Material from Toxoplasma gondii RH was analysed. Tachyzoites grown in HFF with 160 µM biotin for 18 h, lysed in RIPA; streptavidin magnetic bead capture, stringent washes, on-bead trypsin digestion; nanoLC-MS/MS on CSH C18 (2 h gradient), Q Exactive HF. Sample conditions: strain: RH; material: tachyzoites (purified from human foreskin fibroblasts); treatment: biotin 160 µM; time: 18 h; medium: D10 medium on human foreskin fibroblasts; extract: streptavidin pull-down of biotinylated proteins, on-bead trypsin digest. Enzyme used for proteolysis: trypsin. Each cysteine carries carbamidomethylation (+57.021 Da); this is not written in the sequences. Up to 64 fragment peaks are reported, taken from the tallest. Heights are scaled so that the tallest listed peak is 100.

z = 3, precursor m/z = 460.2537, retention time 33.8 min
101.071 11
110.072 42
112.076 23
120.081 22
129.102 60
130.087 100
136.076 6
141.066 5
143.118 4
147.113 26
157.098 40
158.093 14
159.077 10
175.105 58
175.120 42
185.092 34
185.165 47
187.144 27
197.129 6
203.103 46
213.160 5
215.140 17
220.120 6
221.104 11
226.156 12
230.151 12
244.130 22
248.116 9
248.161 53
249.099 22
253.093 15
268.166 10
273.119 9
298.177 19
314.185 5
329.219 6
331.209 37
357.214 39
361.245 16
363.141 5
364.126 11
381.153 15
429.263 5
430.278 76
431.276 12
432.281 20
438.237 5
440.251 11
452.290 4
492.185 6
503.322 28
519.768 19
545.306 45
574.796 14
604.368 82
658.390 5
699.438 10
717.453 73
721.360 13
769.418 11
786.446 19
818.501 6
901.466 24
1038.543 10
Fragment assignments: 175.120: y1 | 331.209: y3 | 430.278: y4 | 545.306: y5 | 658.390: y6 | 786.446: y7 | 901.466: y8 | 1038.543: y9 | 519.768: y9^2+ | 213.160: b2 | 721.360: b6 | 158.093: y1-17 | 314.185: y3-17 | 769.418: y7-17 | 574.796: y10-18^2+ | 185.165: a2 | 381.153: int. QHD | 101.071: imm Q | 110.072: imm H
Possible sequences: {"IVQHDQIDVGVR": 0.99}
Chemical formula: C59H99N19O19
Theoretical neutral mass: 1377.7365 Da
Mass error: +2.0 ppm
Matched intensity: 31%
Bond coverage: 9 of 11
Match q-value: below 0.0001
Species: Toxoplasma gondii
Order not fixed by the main ion series: I1-V2, G10-V11